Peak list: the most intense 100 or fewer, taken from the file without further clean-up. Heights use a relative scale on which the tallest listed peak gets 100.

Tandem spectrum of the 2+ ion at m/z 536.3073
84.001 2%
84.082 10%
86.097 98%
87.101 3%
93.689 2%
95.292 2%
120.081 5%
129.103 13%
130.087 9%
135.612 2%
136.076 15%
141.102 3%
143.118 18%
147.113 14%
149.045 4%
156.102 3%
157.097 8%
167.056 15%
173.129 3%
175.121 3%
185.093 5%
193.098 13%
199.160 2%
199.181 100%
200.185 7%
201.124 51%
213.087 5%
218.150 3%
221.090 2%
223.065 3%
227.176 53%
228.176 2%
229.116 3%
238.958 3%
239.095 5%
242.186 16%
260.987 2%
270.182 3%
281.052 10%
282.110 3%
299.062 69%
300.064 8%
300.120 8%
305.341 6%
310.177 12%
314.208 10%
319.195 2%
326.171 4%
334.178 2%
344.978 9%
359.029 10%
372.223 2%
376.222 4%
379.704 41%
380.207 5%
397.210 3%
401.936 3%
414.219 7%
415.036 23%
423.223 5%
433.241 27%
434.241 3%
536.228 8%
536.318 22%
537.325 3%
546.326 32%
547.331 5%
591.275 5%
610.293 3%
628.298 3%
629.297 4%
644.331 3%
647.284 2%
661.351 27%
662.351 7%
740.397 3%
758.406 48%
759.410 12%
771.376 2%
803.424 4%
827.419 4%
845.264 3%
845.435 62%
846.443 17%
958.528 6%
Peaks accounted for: 147.113 -> y1 +K; 218.150 -> y2 +A; 319.195 -> y3 +T; 376.222 -> y4 +G; 433.241 -> y5 +G; 546.326 -> y6 +L; 661.351 -> y7 +D; 758.406 -> y8 +P; 379.704 -> y8++; 845.435 -> y9 +S; 423.223 -> y9++; 958.528 -> y10 +L; 227.176 -> b2 +LL; 314.208 -> b3 +S; 129.103 -> y1-H2O; 130.087 -> y1-NH3; 201.124 -> y2-NH3; 644.331 -> y7-NH3; 740.397 -> y8-H2O; 827.419 -> y9-H2O; 414.219 -> y9-H2O++; 199.181 -> a2; 157.097 -> int. SP-CO; 185.093 -> int. SP; 213.087 -> int. PD; 229.116 -> int. DL; 282.110 -> int. SPD-H2O; 300.120 -> int. SPD; 326.171 -> int. PDL; 84.082 -> immonium K-NH3; 86.097 -> immonium L/I; 87.101 -> immonium L/I 13C; 200.185 -> a2 13C; 228.176 -> b2 13C; 380.207 -> y8++ 13C; 434.241 -> y5 13C; 547.331 -> y6 13C; 662.351 -> y7 13C; 759.410 -> y8 13C; 846.443 -> y9 13C
Sequence: LLSPDLGGTAK
Posterior probability: 0.99
Competing matches: none
Modifications: none; Theoretical neutral mass: 1070.5972 Da; Cleavages seen: 10 of 10; Protein match: homoisocitrate dehydrogenase (BJF96_g1131, A0A2J8D203); Position in protein: 335-345

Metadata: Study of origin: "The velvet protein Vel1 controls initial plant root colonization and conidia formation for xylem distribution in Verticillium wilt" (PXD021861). The sample was sourced from Verticillium dahliae JR2. The sample: strain: JR2; material: vegetative mycelium; medium: potato dextrose medium; time: 72 h growth; extract: GFP-Trap affinity pull-down eluate. Proteins were digested with trypsin. These are HCD spectra acquired on Q Exactive HF.